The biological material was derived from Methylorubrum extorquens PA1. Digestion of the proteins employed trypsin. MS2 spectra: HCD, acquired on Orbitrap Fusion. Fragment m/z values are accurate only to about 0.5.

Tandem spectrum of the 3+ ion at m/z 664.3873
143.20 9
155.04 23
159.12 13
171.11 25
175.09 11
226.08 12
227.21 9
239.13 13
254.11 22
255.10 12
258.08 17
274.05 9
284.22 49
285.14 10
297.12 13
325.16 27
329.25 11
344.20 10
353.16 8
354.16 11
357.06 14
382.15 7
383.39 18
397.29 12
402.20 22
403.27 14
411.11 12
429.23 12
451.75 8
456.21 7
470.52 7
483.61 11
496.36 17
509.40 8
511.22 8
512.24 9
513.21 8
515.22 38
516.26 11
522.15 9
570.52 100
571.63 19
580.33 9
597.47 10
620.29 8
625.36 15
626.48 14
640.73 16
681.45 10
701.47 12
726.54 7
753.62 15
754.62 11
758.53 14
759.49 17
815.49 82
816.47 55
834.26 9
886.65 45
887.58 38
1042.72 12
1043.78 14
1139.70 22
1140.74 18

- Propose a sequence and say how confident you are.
  GLILVEGAVPGVAGGWIQVR 99%

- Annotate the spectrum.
  175.09 (y1) | 274.05 (y2) | 402.20 (y3) | 515.22 (y4) | 701.47 (y5) | 758.53 (y6) | 815.49 (y7) | 886.65 (y8) | 1042.72 (y10) | 522.15 (y10 2+) | 1139.70 (y11) | 570.52 (y11 2+) | 620.29 (y12 2+) | 171.11 (b2) | 284.22 (b3) | 397.29 (b4) | 496.36 (b5) | 625.36 (b6) | 753.62 (b8) | 143.20 (a2) | 159.12 (immonium W) | 516.26 (y4 isotope) | 816.47 (y7 isotope) | 1140.74 (y11 isotope)

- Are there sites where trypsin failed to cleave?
  No missed sites.

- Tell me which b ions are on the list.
  b2, b3, b4, b5, b6 and b8.